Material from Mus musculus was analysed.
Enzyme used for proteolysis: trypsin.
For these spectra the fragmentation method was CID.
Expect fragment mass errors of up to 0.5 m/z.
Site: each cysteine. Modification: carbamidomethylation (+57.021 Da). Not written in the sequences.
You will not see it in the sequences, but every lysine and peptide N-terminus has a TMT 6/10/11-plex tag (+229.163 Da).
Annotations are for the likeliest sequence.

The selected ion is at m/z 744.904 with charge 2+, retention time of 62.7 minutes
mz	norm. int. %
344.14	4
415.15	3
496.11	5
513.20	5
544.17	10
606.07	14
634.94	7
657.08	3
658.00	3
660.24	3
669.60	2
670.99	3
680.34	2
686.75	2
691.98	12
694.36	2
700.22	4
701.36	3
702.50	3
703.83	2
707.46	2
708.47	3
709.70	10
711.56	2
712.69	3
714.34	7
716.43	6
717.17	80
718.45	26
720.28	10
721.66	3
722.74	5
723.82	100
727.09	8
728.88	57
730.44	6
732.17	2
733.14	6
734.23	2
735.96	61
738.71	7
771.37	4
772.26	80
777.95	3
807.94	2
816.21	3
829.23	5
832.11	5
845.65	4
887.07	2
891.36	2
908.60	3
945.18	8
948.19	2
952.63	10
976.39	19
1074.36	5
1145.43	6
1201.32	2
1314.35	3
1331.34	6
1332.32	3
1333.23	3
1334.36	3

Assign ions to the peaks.
| m/z | ion |
|---|---|
| 513.20 | y4 |
| 660.24 | y5 +F |
| 717.17 | y6 +G |
| 1074.36 | y9 +ELD |
| 1145.43 | y10 +A |
| 344.14 | b1 +N |
| 415.15 | b2 +A |
| 544.17 | b3 +E |
| 772.26 | b5 +LD |
| 829.23 | b6 +G |
| 976.39 | b7 +F |
| 496.11 | y4-NH3 |
| 700.22 | y6-NH3 |
| 735.96 | prec-H2O^2 |

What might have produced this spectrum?
NAELDGFPQLR
Reliability: firm

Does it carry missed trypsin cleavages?
No site was missed.

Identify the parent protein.
Kinase suppressor of Ras 2 (Ksr2, Q3UVC0), residues 83 to 93.

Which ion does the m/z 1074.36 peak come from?
Peak m/z 1074.36 -> y9: the last 9 residues (ELDGFPQLR), charge 1+.